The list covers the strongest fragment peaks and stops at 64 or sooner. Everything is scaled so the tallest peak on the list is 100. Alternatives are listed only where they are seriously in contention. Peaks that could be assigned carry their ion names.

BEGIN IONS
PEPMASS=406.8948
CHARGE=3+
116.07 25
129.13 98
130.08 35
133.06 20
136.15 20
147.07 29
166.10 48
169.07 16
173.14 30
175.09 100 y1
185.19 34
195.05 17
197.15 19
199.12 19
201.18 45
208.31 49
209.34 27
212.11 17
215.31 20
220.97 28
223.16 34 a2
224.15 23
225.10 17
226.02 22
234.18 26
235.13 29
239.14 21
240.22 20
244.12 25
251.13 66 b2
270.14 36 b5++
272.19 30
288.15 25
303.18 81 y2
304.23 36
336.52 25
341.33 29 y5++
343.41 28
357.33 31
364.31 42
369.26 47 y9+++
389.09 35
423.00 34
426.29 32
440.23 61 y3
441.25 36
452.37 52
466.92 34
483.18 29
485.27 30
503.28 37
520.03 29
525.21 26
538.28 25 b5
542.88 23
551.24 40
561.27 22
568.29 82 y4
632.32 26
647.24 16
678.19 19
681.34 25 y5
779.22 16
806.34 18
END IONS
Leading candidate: LHSSLIQHQR
Probability correct: 0.99
Mods: none
Chemical formula: C52H87N19O15
Mass error: -0.3 ppm
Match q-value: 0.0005
Protein's organism: Homo sapiens
Stretches of unproven order: S3-L5

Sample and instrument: Biological source: Homo sapiens. Recorded for this sample: treatment: Myc-Trap pull-down (bait ONECUT2-myc); extract: Myc-Trap immunoprecipitate, in-gel tryptic digest. Protease used: trypsin. Note that the instrument was Orbitrap Fusion Lumos. Low-resolution MS/MS; allow 0.5 m/z on fragment masses.